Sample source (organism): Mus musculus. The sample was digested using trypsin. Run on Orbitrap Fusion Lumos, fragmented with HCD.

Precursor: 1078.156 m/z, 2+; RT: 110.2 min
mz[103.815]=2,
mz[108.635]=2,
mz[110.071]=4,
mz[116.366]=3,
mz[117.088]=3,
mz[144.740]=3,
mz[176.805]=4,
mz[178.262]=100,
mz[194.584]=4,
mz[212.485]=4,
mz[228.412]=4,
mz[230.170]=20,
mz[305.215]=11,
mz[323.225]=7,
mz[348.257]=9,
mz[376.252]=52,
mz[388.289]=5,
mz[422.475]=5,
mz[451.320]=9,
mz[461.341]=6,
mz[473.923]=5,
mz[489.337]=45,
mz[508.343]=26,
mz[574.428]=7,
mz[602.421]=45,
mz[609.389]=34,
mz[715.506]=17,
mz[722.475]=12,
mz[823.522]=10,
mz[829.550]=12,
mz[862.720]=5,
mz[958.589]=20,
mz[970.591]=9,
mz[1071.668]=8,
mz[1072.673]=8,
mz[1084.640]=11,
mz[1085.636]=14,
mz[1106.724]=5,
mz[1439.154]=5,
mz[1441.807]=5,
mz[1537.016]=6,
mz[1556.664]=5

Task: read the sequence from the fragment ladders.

With m/z 1078.156 and charge 2+, the precursor has a neutral mass of 2154.297 Da.

Series: y; read from: C-terminus; start: water plus a proton (19.018):
y1 451.320: +432.302 = K(+304.21)
y2 508.343: +57.023 = G
y3 609.389: +101.046 = T
y4 722.475: +113.086 = L/I
y5 823.522: +101.047 = T
y6 970.591: +147.069 = F
y(n) 1084.640: +114.049 = perhaps N, or G + G
Spacing between the final y ion and MH+: 1070.66 = a stretch of undetermined residues

Starting from a proton (1.007), the b series reads from the N-terminus:
b1 376.252: +375.245 = A with the terminal +304.21
b2 489.337: +113.085 = L/I
b3 602.421: +113.084 = L/I
b4 715.506: +113.085 = L/I
b5 829.550: +114.044 = N
b6 958.589: +129.039 = E
b7 1071.668: +113.079 = L/I

These singly charged ions give only part of the sequence: (+304.21)-ALLLNEL<114.049>FTLTGK(+304.21). L = Leu or Ile.

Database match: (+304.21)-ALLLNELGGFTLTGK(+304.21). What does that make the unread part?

- GG: calculated 114.043, observed 114.049
Total: 2154.291 Da calculated, 2154.297 Da from the precursor.

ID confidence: 99%
Fragment ions:
| m/z | ion |
|---|---|
| 305.215 | whole tag |
| 348.257 | a1+ |
| 376.252 | b1+ |
| 451.320 | y1+ |
| 461.341 | a2+ |
| 489.337 | b2+ |
| 508.343 | y2+ |
| 574.428 | a3+ |
| 602.421 | b3+ |
| 609.389 | y3+ |
| 715.506 | b4+ |
| 722.475 | y4+ |
| 823.522 | y5+ |
| 829.550 | b5+ |
| 958.589 | b6+ |
| 970.591 | y6+ |
| 1071.668 | b7+ |
| 1072.673 | b7+ isotope |
| 1084.640 | y8+ |
| 1085.636 | y8+ isotope |